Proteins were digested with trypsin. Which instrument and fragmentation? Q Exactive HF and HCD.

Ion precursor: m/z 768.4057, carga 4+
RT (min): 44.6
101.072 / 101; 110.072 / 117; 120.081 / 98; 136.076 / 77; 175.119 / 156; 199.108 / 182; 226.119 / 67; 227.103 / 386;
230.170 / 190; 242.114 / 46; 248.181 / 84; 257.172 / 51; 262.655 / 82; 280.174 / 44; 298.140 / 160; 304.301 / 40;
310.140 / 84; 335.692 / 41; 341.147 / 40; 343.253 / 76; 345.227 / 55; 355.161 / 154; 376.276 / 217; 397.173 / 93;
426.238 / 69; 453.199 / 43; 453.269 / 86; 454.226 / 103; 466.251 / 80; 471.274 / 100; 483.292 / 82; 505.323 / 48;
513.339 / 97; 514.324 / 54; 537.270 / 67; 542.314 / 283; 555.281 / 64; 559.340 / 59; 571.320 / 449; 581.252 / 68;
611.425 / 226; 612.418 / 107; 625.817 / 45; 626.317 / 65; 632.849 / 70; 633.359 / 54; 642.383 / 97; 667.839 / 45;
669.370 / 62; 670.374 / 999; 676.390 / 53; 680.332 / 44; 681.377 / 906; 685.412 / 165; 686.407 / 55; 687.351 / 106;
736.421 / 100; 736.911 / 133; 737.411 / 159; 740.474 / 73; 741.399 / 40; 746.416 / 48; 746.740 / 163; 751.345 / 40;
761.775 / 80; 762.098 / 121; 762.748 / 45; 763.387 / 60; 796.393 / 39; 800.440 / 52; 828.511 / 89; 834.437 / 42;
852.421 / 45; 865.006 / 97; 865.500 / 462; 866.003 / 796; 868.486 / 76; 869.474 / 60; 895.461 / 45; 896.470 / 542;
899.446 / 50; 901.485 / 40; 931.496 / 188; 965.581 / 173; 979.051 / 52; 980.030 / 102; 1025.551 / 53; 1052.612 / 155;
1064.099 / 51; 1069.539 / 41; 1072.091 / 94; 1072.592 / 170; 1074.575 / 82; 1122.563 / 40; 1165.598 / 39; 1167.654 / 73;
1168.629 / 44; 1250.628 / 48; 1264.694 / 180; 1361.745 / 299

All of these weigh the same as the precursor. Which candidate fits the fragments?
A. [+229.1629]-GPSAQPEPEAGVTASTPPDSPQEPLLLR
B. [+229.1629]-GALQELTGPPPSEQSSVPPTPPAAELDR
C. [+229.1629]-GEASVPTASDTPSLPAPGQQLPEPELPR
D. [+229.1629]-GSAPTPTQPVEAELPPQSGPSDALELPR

A fits best. How many b and y ions does each candidate match? 16 for A, 1 for B, 1 for C and 2 for D.

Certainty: very high
Peak identities: 101.07 -> imm(Q) | 175.12 -> y1 | 230.17 -> tag ion | 298.14 -> PEA internal | 310.14 -> PPD internal | 355.16 -> QPE internal | 397.17 -> PPDS internal | 453.20 -> PEPE internal | 453.27 -> b3-H2O | 471.27 -> b3 | 483.29 -> y8++ | 542.31 -> b4 | 555.28 -> PEAGVT internal | 611.43 -> y5 | 632.85 -> y11++ | 642.38 -> a5 | 670.37 -> b5 | 681.38 -> y12++ | 740.47 -> y6 | 896.47 -> b7 | 965.58 -> y8 | 1052.61 -> y9 | 1122.56 -> b9 | 1250.63 -> b11 | 1264.69 -> y11 | 1361.75 -> y12